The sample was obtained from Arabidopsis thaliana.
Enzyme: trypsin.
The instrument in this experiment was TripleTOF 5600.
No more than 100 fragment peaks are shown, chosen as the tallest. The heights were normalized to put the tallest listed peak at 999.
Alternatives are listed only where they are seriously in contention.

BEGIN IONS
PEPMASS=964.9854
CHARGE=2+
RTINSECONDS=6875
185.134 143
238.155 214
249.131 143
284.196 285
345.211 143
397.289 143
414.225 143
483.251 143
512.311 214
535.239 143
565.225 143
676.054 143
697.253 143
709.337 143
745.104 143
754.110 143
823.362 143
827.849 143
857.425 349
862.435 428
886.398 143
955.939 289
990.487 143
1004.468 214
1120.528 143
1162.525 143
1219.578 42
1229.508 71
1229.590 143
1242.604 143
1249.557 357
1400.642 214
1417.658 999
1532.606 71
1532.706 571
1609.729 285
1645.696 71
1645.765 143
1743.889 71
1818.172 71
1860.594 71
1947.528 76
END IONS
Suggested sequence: LAVIDPASGDQPLFNEDK - 0.90
Chemical formula: C85H133N21O30 | Theoretical neutral mass: 1927.9527 Da | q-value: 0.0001 | Neutral mass: 1927.956 Da | Order taken from the database: L1-V3, P6-A7, G9-D10, P12-K18
Ion assignments: 1417.658 = y13, 1532.706 = y14, 862.435 = y7, 1249.557 = y11, 284.196 = b3, 512.311 = b5, 1400.642 = y13-NH3, 397.289 = b4, 709.337 = y13++, 990.487 = y8, 1162.525 = y10, 1645.765 = y15